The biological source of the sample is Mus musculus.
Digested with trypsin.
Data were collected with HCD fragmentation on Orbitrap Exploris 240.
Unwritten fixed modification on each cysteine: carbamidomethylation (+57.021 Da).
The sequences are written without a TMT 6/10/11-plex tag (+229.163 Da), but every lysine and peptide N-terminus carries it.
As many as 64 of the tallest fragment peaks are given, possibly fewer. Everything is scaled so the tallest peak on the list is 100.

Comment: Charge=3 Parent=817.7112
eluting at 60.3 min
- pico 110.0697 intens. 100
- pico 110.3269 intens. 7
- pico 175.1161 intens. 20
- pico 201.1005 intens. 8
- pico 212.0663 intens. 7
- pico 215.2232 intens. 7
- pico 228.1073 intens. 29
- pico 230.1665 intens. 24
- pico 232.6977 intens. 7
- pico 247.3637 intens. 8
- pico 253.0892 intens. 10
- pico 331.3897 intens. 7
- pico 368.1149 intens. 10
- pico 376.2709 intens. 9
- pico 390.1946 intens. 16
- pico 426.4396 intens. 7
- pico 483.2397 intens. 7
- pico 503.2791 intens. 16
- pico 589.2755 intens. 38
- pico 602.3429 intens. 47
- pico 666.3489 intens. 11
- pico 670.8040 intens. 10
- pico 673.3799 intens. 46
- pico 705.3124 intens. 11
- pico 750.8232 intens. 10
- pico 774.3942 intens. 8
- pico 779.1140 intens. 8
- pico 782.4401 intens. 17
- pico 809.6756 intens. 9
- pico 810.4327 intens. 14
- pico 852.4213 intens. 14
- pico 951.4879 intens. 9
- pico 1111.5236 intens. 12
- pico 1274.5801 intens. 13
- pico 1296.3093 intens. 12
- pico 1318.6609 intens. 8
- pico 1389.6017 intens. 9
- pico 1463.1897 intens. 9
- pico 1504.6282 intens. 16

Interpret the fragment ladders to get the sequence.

The precursor appears at m/z 817.7112 with charge 3+; its neutral mass is 2450.112 Da.

y-ion series, C-terminus onward, starting at 19.018 (water plus a proton):
y1 175.1161: +156.0983 = R
y? 666.3489: +491.2328 = a gap, not read here
y? 852.4213: +186.0724 = W
y? 951.4879: +99.0666 = V
y? 1111.5236: +160.0357 = C(+57.02)
y? 1274.5801: +163.0565 = Y
y? 1389.6017: +115.0216 = D
y? 1504.6282: +115.0265 = D
Remaining mass between the last y ion and MH+: 946.49 = a gap, not read here

b-ion series, N-terminus onward, starting at 1.007 (a proton):
b1 390.1946: +389.1873 = C(+57.02) with the terminal +229.16
b2 503.2791: +113.0845 = L/I
b3 602.3429: +99.0638 = V
b4 673.3799: +71.0370 = A
b5 810.4327: +137.0528 = H

Between the cleavages of b 810.4327 and y 1504.6282, by the precursor mass: 137.07 = H

These singly charged ions give only part of the sequence: CLVAHHDDYCVW[491.2328]R. Each L may be isoleucine.

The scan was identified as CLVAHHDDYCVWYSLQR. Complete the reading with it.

491.2328: YSLQ, 491.238 by calculation
The whole peptide comes to 2450.146 Da, against 2450.112 measured.

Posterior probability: 0.99
What each peak is: H immonium 110.0697; b3 602.3429; b4 673.3799; b8++ 589.2755; cleaved tag 230.1665; y1 175.1161; a5 782.4401; y11 1504.6282; b2 503.2791; b1 390.1946; b5 810.4327; y6 852.4213; y9 1274.5801; y8 1111.5236; y5 666.3489; b10++ 750.8232; int. HDD 368.1149; b9++ 670.8040; int. HD 253.0892; y10 1389.6017; y7 951.4879